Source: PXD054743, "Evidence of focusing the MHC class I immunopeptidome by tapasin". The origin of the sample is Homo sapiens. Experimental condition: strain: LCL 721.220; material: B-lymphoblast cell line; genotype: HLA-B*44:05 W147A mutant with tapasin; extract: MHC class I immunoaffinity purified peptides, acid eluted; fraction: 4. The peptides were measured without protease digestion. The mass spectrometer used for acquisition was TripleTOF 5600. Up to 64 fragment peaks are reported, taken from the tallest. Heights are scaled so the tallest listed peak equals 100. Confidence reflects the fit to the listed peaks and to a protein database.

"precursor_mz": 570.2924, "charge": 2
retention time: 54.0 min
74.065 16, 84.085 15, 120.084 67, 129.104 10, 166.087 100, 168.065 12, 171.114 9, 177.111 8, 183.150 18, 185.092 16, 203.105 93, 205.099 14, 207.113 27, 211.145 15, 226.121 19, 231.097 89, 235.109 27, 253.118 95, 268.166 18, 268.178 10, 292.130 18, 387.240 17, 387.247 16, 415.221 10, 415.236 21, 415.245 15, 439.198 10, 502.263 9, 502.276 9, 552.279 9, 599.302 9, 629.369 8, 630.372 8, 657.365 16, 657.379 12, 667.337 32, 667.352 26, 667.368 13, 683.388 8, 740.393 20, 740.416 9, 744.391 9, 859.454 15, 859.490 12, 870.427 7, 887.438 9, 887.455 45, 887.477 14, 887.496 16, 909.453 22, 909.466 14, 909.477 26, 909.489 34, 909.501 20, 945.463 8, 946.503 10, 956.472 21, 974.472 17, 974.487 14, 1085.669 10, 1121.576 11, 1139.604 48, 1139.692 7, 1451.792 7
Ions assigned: 166.087 (y1+ +F); 253.118 (y2+ +S); 667.352 (y6+); 909.477 (y8+ +NK); 231.097 (b2+ +TE); 683.388 (b6+); 740.393 (b7+ +G); 887.455 (b8+ +F); 974.487 (b9+ +S); 235.109 (y2-H2O+); 439.198 (y4-H2O+); 552.279 (b5-H2O+); 870.427 (b8-NH3+); 956.472 (b9-H2O+); 203.105 (a2+); 859.454 (a8+); 946.503 (a9+); 171.114 (LG internal); 183.150 (PL-CO internal); 205.099 (GF internal); 211.145 (PL internal); 268.166 (PLG internal); 292.130 (GFS internal); 415.236 (PLGF internal); 502.263 (PLGFS internal)
Rank 1: TENKPLGFSF [high, 99%]
Modified residues: none
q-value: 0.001
Protein match: Lysine-specific demethylase 3B (KDM3B, Q7LBC6)
Protein positions: 498-507
Neutral mass: 1138.570 Da
Order taken from the database: T1-E2, N3-K4, P5-L6